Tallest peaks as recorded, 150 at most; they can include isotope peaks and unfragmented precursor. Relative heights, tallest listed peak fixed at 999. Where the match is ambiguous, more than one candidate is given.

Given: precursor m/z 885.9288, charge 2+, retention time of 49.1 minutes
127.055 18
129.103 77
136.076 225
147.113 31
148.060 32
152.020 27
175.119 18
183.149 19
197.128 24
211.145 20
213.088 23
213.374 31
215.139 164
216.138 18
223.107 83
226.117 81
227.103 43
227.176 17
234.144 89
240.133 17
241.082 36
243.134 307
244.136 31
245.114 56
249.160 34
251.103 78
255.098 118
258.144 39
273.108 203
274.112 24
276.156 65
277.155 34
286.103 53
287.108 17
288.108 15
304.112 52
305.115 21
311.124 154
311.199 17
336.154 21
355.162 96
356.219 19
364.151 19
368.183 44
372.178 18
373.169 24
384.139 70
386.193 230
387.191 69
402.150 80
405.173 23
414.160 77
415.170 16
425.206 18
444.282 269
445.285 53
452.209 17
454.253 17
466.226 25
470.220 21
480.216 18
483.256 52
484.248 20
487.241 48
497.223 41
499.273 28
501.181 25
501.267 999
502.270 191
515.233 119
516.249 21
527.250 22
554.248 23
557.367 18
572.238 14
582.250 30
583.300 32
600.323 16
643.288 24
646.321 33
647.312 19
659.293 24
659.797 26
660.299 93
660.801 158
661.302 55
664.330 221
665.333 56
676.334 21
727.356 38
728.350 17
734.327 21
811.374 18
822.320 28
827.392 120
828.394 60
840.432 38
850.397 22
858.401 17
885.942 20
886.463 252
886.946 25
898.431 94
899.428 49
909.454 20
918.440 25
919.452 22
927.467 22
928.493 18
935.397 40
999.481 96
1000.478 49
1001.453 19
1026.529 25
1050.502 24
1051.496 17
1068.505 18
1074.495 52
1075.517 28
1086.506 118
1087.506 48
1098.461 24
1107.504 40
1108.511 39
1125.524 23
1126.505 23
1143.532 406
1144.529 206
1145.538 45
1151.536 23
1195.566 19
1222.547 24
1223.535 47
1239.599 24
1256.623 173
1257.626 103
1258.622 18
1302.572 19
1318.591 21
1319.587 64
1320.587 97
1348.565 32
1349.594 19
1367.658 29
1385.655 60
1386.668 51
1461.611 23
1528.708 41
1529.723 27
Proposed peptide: IEE[Methyl]ELGSTAYYPQEK (confidence 90%)
Mods: methylation on E3
Calculated mass: 1769.8360 Da
Error: +4.0 ppm
Explained intensity: 63%
Backbone bonds with an ion: 13 of 14
Source protein: Enolase (eno, A0A1H4NCQ0)
Protein positions: 411-425
Measured neutral mass: 1769.843 Da
Annotated peaks: 129.103 -> y1-18, 136.076 -> Y immonium, 147.113 -> y1, 215.139 -> a2, 226.117 -> internal PQ, 243.134 -> b2, 244.136 -> b2 iso1, 245.114 -> internal EE[Methyl]-28, 255.098 -> internal EE[Methyl]-18, 258.144 -> y2-18, 273.108 -> internal EE[Methyl], 274.112 -> internal EE[Methyl] iso1, 276.156 -> y2, 336.154 -> internal TAY, 355.162 -> internal PQE, 368.183 -> b3-18, 384.139 -> internal EE[Methyl]E-18, 386.193 -> b3, 387.191 -> y3-17, 402.150 -> internal EE[Methyl]E, 483.256 -> y4-18, 484.248 -> y4-17, 487.241 -> a4, 497.223 -> b4-18, 501.267 -> y4, 502.270 -> y4 iso1, 515.233 -> b4, 646.321 -> y5-18, 647.312 -> y5-17, 664.330 -> y5, 665.333 -> y5 iso1, 827.392 -> y6, 828.394 -> y6 iso1, 898.431 -> y7, 899.428 -> y7 iso1, 999.481 -> y8, 1000.478 -> y8 iso1, 1068.505 -> y9-18, 1086.506 -> y9, 1087.506 -> y9 iso1, 1107.504 -> b10, 1108.511 -> b10 iso1, 1125.524 -> y10-18, 1126.505 -> y10-17, 1143.532 -> y10, 1144.529 -> y10 iso1, 1145.538 -> y10 iso2, 1239.599 -> y11-17, 1256.623 -> y11, 1257.626 -> y11 iso1, 1258.622 -> y11 iso2, 1367.658 -> b12, 1385.655 -> y12, 1386.668 -> y12 iso1, 1528.708 -> y13, 1529.723 -> y13 iso1

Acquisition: The sample was taken from Maribacter sp. MAR_2009_72. Sample details: strain: MAR_2009_72 (DSM 29384); material: cells; medium: HaHa_100V with 0.3 g/L casamino acids; treatment: galactose; dose: 2 g/L; time: harvest at OD600 0.25. The protease here was trypsin. Spectra were acquired by HCD fragmentation; the instrument was Q Exactive HF.